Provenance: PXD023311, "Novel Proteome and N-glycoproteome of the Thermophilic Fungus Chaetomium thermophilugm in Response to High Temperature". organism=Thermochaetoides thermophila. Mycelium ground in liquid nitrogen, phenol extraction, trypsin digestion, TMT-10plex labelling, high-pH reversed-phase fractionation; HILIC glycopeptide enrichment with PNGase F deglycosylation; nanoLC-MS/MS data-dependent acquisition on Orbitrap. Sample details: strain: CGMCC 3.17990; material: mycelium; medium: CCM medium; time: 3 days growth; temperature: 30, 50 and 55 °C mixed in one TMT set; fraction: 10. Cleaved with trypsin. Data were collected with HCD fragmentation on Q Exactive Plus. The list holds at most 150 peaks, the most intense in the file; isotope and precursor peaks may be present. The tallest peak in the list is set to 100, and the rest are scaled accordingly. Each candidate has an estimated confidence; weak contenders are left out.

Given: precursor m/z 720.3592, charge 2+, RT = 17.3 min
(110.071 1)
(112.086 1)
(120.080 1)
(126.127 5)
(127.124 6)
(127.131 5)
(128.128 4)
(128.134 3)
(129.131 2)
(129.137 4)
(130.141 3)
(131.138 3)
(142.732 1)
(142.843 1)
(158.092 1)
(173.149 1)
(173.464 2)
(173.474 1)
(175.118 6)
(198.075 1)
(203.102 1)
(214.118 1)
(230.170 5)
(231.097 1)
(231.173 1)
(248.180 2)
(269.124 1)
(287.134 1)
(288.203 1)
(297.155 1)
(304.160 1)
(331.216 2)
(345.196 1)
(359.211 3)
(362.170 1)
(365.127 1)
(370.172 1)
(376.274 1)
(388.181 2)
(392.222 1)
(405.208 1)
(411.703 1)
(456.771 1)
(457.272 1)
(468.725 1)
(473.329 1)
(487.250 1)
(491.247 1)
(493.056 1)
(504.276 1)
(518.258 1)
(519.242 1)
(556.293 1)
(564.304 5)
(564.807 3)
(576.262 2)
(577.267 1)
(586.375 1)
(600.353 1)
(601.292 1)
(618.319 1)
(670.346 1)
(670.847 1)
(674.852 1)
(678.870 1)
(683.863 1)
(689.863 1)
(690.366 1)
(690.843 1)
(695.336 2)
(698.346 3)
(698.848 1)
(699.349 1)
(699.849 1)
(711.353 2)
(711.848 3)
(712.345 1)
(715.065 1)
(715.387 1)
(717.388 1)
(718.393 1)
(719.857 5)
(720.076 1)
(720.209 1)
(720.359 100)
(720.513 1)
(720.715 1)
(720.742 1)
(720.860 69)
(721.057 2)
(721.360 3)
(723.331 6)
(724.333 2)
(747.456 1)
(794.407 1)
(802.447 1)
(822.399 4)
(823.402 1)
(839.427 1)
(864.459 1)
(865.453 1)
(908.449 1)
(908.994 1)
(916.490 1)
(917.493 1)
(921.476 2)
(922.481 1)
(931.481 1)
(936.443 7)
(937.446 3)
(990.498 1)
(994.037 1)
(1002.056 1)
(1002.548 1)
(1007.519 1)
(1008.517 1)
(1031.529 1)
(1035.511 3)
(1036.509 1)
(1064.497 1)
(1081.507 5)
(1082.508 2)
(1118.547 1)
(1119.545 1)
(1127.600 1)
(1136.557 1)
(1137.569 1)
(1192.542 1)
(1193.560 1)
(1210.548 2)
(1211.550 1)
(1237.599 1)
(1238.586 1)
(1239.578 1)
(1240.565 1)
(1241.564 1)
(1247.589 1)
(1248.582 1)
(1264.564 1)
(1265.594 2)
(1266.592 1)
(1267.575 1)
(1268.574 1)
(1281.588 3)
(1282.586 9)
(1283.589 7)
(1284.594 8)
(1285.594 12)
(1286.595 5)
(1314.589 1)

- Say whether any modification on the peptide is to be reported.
  Yes, the peptide carries a TMT 6/10/11-plex tag on the N-terminus and carbamidomethylation on C2.

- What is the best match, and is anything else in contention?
  [TMT6plex]-EC[Carbamidomethyl]GFVNVTER (firm, 99%)

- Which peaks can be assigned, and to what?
  720.36: p²⁺
936.44: b6
723.33: b4
175.12: y1
127.12: reporter
127.13: reporter
126.13: reporter
230.17: tag ion
1081.51: y9
822.40: b5
129.14: reporter
128.13: reporter
130.14: reporter
128.13: reporter
131.14: reporter
1035.51: b7
937.45: b6 13C
359.21: b1
711.85: p-NH3²⁺
129.13: reporter
1082.51: y9 13C
711.35: p-H2O²⁺
921.48: y8
1265.59: b9
331.22: a1
576.26: b3
695.34: a4
388.18: y3-NH3
724.33: b4 13C
823.40: b5 13C
1136.56: b8
1266.59: b9 13C
618.32: y5
1036.51: b7 13C
519.24: b2
231.10: int(TE)
601.29: y5-NH3
717.39: y6
405.21: y3
214.12: int(VN)
287.13: y2-NH3
1007.52: a7
794.41: a5
158.09: y1-NH3
712.35: p-NH3²⁺ 13C
304.16: y2
1137.57: b8 13C
504.28: y4
112.09: imm. R-NH3
1247.59: b9-H2O
864.46: y7
120.08: imm. F
1118.55: b8-H2O
491.25: a2
1248.58: b9-H2O 13C
908.45: a6
922.48: y8 13C
203.10: int(TE-CO)
718.39: y6 13C
1237.60: a9
231.17: tag ion 13C
365.13: int(C[Carbamidomethyl]GF)
1119.55: b8-H2O 13C
487.25: y4-NH3
577.27: b3 13C
1008.52: a7 13C

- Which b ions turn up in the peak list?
  b1, b2, b3, b4, b5, b6, b7, b8 and b9.

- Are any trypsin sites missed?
  No missed sites.

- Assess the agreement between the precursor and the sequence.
  Theoretical m/z = 720.3612, thus error = -2.7 ppm.